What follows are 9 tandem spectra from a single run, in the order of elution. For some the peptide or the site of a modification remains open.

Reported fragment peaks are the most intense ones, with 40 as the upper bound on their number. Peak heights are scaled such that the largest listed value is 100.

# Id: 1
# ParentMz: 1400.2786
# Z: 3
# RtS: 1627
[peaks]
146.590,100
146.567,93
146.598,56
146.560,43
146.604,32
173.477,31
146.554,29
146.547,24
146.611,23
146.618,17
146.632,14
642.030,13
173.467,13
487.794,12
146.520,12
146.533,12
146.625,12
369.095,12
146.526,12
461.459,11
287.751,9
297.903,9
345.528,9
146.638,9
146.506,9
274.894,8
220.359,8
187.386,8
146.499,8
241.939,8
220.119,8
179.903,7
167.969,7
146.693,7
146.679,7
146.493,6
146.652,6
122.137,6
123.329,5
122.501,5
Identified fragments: none made
Match: unassigned

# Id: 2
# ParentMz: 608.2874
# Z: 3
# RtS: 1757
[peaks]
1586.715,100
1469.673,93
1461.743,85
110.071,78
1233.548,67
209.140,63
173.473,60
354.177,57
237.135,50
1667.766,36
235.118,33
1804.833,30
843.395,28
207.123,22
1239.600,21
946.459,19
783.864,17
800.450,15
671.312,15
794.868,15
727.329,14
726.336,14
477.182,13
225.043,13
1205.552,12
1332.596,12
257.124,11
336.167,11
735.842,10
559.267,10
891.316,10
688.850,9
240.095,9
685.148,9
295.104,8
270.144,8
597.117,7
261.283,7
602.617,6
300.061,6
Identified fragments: 257.124 y2+ +HT; 354.177 y3+ +P; 1586.715 y14+; 843.395 y15++ +V; 237.135 b2+ +HV; 1469.673 b13+; 783.864 b14++ +P; 336.167 y3-H2O+; 1667.766 y15-H2O+; 726.336 b13-H2O++; 209.140 a2+; 207.123 internal PH-CO; 235.118 internal PH; 110.071 imm. H
Match: HVGQDRVDFGQTEPHT
Match confidence: 0.90
Next best: n/a
Calculated monoisotopic mass: 1821.8394 Da
Source protein: Semaphorin-7A (SEMA7A, O75326)

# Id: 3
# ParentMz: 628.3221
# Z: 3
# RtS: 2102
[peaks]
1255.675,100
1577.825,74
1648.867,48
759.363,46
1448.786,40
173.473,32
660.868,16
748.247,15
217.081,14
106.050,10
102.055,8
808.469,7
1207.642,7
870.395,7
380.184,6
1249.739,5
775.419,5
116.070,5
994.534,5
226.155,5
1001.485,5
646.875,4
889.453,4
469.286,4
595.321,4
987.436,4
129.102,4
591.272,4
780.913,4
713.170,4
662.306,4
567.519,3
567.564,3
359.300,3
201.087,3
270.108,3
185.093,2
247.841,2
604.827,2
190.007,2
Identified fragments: 106.050 y1+ +S; 1207.642 b10+; 660.868 b11++ +I; 1448.786 b12+ +Q; 1577.825 b13+ +E; 1648.867 b14+ +A; 889.453 b15++ +E; 217.081 y2-H2O+; 595.321 b10-H2O++; 201.087 internal EA; 102.055 imm. E
Match: IDLEKERHVSIQEAES
Match confidence: 0.90
Next best: n/a
Calculated monoisotopic mass: 1881.9432 Da
Source protein: Ras-related protein Rab-21 (RAB21, Q9UL25)

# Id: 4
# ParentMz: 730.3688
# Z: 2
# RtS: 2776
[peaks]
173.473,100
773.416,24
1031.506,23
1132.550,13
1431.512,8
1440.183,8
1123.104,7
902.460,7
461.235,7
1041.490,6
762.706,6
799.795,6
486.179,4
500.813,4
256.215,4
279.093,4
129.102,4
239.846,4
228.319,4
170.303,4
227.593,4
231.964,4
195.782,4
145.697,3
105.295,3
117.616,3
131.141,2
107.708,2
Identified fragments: 461.235 y4+; 773.416 y8+; 902.460 y9+ +E; 1031.506 y10+ +E; 1132.550 y11+ +T; 129.102 y1-H2O+
Match: VDLTEEGALAGQEK
Match confidence: 0.90
Next best: n/a
Calculated monoisotopic mass: 1458.7202 Da
Source protein: Ras-related protein Rab-20 (RAB20, Q9NX57)

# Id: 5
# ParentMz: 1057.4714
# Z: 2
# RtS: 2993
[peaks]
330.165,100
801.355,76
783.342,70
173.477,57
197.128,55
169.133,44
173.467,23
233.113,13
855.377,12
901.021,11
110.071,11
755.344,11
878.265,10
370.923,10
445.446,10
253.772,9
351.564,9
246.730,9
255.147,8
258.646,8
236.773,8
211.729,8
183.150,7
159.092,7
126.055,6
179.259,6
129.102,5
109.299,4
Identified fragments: none made
Match: not identified

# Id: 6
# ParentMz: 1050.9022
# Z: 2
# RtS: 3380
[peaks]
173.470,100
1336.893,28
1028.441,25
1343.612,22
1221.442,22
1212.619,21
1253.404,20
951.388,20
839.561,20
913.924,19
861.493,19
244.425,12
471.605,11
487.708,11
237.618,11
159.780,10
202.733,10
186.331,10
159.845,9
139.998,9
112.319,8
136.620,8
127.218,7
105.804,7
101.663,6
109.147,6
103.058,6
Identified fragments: none made
Match: none found

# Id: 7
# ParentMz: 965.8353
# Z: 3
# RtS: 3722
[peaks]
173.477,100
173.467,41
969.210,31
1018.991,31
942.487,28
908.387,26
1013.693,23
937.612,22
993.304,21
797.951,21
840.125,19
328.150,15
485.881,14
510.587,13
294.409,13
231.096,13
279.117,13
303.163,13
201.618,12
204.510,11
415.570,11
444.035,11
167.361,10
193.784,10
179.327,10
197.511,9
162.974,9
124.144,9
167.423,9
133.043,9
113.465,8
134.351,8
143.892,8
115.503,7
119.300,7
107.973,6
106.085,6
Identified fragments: none made
Match: no peptide assigned

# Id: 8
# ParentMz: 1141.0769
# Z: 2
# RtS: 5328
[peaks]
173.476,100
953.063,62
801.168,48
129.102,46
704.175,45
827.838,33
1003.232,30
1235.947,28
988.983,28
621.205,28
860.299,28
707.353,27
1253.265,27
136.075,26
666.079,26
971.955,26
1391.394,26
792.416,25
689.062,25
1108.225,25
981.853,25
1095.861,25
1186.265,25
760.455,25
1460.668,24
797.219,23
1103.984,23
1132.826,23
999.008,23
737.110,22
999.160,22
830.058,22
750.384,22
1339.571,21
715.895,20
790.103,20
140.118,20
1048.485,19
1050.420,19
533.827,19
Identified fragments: none made
Match: unassigned

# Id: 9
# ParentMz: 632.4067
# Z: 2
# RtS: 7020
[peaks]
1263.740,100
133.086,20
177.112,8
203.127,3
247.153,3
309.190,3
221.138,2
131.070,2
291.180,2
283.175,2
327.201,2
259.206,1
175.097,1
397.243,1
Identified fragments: none made
Match: no peptide assigned

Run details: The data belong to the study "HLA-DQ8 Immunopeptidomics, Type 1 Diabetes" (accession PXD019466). Sample organism: Homo sapiens. Peptides presented by HLA-DQ8 were immunopurified from one EBV-transformed B lymphoblastoid cell line to identify linear, spliced and modified peptides. The design is a single sample split into HPLC fractions, with no comparison between conditions. Cells lysed, HLA-DQ purified with anti-DQ antibody (SPV-L3), peptides eluted with acetic acid, RP-HPLC fractionated, concatenated fractions analysed by nanoLC on Orbitrap Fusion, data-dependent acquisition. Sample conditions: material: B lymphoblastoid cells (EBV-transformed), HLA-DQ8 immunopurified peptides; extract: anti-HLA-DQ immunoaffinity, acid elution. Enzyme: none (no digestion step). The measurements were made on Orbitrap Fusion.